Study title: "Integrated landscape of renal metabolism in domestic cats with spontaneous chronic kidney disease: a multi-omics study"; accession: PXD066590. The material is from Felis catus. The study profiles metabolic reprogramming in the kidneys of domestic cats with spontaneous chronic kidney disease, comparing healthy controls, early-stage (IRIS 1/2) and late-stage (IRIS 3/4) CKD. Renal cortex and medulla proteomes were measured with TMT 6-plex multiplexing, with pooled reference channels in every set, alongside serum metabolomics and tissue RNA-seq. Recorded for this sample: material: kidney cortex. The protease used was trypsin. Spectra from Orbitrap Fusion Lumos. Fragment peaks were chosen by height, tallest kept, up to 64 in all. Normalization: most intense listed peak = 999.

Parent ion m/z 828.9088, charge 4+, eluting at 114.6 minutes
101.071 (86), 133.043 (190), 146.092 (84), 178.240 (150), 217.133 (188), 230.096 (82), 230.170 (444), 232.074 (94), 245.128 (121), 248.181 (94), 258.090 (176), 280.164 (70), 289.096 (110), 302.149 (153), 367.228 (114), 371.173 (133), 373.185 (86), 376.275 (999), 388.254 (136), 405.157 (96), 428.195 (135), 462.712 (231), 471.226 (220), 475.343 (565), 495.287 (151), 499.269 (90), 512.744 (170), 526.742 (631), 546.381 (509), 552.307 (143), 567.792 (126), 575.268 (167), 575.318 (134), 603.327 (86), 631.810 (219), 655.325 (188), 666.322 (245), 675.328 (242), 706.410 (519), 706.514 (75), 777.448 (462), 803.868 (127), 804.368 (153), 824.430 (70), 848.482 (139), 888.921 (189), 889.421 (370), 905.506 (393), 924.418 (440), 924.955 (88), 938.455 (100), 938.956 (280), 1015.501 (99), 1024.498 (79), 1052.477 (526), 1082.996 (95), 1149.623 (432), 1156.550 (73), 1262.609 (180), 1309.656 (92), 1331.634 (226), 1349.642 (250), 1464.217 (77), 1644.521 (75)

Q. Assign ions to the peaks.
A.
ion	m/z
imm(Q)	101.071
imm(C(cam))	133.043
internal PF-CO	217.133
internal PC[+57.0215]-CO	230.096
whole tag	230.170
internal AC[+57.0215]	232.074
internal PF	245.128
internal PC[+57.0215]	258.090
internal QC[+57.0215]	289.096
internal PFG	302.149
b1	367.228
internal PC[+57.0215]L	371.173
internal PFGA	373.185
y1	376.275
internal C[+57.0215]PF	405.157
internal PC[+57.0215]LG	428.195
b6++	462.712
y2	475.343
b2	495.287
b7++	526.742
y3	546.381
b3	552.307
b8++	575.268
y9++	575.318
b9++	631.810
internal PC[+57.0215]LGVQ	655.325
b10-H2O++	666.322
b10++	675.328
y4	706.410
y5	777.448
b12++	803.868
b12++ isotope	804.368
y6	848.482
b14++	888.921
b14++ isotope	889.421
y7	905.506
b6	924.418
b15++	938.455
b7	1052.477
y9	1149.623
b9	1262.609
y10	1309.656
b10-H2O	1331.634
b10	1349.642

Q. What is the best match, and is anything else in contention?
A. [+229.1629]-HQGPC[+57.0215]DQPLSPC[+57.0215]LGVQC[+57.0215]PFGAAC[+57.0215]AVK[+229.1629]
Confidence: near certain, 99%

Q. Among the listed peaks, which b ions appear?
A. b1, b2, b3, b6, b7, b8, b9, b10, b12, b14 and b15.

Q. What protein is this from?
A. Agrin (AGRN, A0ABI7YBZ4), residues 352 to 377.